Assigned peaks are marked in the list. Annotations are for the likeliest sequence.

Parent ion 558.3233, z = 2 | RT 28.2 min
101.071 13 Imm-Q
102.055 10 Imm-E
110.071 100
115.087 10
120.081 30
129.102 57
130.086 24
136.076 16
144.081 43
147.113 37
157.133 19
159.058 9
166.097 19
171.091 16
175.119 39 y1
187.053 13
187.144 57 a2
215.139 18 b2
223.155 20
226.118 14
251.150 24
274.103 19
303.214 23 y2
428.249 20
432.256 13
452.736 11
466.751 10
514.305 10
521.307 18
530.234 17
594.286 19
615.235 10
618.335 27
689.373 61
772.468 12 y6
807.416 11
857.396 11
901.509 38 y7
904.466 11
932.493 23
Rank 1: TIEQLLDKR 98%
Modified residues: none; Elemental formula: C48H86N14O16; Monoisotopic mass: 1114.6346 Da; Backbone bonds with an ion: 4 of 8; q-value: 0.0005; Termini: one end was not made by the enzyme; Residues whose order the peaks leave open: T1-I2, Q4-D7

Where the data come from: Digest: trypsin. The instrument was Q Exactive HF-X.